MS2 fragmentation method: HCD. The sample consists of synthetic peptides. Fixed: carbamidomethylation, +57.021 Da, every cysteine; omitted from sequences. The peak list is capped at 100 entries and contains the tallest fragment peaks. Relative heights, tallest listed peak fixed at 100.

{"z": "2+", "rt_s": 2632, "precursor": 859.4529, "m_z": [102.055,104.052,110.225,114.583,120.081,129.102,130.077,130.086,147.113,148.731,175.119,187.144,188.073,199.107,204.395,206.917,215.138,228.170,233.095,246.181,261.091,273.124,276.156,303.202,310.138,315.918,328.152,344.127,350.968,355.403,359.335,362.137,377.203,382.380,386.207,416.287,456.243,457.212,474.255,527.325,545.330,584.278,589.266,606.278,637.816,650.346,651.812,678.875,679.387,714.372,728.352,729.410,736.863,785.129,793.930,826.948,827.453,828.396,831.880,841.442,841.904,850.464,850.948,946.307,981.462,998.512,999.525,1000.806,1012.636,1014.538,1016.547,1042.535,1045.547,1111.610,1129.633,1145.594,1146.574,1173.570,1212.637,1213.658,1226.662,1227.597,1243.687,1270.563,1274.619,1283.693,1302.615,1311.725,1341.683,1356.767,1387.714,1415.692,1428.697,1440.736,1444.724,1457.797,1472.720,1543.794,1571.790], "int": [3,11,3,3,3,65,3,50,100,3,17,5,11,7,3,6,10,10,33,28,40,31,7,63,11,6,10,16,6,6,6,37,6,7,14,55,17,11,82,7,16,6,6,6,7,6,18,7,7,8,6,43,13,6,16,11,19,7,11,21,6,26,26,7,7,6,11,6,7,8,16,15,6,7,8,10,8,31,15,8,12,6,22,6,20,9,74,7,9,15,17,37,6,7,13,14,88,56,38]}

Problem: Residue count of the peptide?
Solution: It contains 14 residues.

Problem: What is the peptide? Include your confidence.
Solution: METLNLRWEELGVK (0.99)

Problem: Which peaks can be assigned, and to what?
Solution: 102.06 immonium E, 104.05 immonium M, 129.10 y(1)-H2O, 130.09 y(1)-NH3, 147.11 y(1), 187.14 int. TL-CO, 215.14 int. TL, 228.17 y(2)-H2O, 233.10 a(2), 246.18 y(2), 261.09 b(2), 303.20 y(3), 344.13 b(3)-H2O, 362.14 b(3), 416.29 y(4), 457.21 b(4)-H2O, 527.33 y(5)-H2O, 545.33 y(5), 589.27 b(5), 651.81 b(10) 2+, 728.35 b(12)-NH3 2+, 729.41 y(12) 2+, 736.86 b(12) 2+, 793.93 y(13) 2+, 850.95 p-NH3 2+, 999.53 y(8)-NH3, 1016.55 y(8), 1129.63 y(9), 1173.57 b(9), 1226.66 y(10)-NH3, 1243.69 y(10), 1274.62 a(10), 1302.62 b(10), 1356.77 y(11), 1415.69 b(11), 1444.72 a(12), 1457.80 y(12), 1472.72 b(12), 1543.79 a(13), 1571.79 b(13)

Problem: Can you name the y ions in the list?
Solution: y1, y2, y3, y4, y5, y8, y9, y10, y11, y12 and y13.

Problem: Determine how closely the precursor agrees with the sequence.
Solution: The calculated m/z equals 859.4507; accordingly, the error equals +2.5 ppm.

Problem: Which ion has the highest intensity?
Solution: For m/z 147.113, the assignment is y(1): the last residue (K), charge 1+.

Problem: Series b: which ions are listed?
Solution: b2, b3, b5, b9, b10, b11, b12 and b13.